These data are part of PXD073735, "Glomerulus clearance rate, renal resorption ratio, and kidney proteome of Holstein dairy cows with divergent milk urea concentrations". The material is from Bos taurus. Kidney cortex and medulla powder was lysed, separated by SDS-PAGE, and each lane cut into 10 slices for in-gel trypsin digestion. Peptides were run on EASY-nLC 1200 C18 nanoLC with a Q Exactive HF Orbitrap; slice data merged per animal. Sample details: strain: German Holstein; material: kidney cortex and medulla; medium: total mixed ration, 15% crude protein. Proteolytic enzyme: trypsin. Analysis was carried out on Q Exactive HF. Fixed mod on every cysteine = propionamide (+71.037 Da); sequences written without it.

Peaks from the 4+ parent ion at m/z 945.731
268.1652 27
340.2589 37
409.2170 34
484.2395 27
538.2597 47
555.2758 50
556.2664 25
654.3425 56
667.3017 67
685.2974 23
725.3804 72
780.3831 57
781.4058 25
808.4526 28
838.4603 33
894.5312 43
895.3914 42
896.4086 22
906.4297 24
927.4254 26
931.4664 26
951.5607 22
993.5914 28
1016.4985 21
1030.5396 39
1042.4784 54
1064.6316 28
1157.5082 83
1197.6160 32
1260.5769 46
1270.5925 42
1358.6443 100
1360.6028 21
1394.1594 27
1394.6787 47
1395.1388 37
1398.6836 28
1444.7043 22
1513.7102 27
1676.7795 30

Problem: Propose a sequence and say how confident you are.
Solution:
- ILIPGISEAVAPVTEEELELYDKIDFDLEEYAR 99%

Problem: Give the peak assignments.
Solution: 409.22 y3; 538.26 y4; 667.30 y5; 780.38 y6; 1042.48 y8; 1157.51 y9; 1270.59 y10; 1398.68 y11; 1513.71 y12; 1676.78 y13; 1016.50 y16++; 1260.58 y20++; 1358.64 y22++; 1394.16 y23++; 340.26 b3; 894.53 b9; 993.59 b10; 1064.63 b11; 268.17 internal IPG; 484.24 internal PGISE; 555.28 internal PGISEA; 685.30 internal PVTEEE

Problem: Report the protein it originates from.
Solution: Cytosolic non-specific dipeptidase (CNDP2, Q3ZC84), residues 257 to 289.

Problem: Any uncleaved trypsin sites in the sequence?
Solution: The chain stayed uncut after K23, which makes 1.

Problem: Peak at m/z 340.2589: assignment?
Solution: Peak at m/z 340.2589, assigned b3: the first 3 residues (ILI), charge 1+.

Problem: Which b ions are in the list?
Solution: b3, b9, b10 and b11.